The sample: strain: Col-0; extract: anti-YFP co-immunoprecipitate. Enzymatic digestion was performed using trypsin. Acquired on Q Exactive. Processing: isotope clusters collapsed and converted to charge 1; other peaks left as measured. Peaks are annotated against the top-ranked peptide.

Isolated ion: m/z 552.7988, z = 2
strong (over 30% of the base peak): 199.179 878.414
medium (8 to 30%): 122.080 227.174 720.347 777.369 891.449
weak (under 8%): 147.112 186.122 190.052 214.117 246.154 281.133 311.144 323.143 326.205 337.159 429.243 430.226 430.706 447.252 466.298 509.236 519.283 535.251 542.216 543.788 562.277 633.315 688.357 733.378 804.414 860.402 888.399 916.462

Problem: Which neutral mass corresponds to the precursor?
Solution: A neutral mass of 1103.583 Da follows from (m/z − 1.00728) × 2.

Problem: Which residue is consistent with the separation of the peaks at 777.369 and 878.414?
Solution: Measured gap 101.045 versus residue mass 101.048: a match to threonine (T).

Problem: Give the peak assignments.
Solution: 147.112 [y1], 199.179 [a2], 227.174 [b2], 429.243 [y4-H2O], 430.226 [y4-NH3], 430.706 [y9-H2O^2], 447.252 [y4], 543.788 [p-H2O^2], 562.277 [y5], 633.315 [y6], 720.347 [y7], 777.369 [y8], 860.402 [y9-H2O], 878.414 [y9]

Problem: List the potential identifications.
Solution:
- LITGSADQTAK | 0.99

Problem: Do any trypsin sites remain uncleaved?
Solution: Zero.

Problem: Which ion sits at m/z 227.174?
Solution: You are looking at b2 at m/z 227.174, which corresponds to the first 2 residues (LI), charge 1+.

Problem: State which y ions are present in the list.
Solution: y1, y4, y5, y6, y7, y8 and y9.

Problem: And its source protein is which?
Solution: Eukaryotic translation initiation factor 3 subunit I (TIF3I1, Q38884), residues 67 to 77 (not unique: other genes encoding it, 5).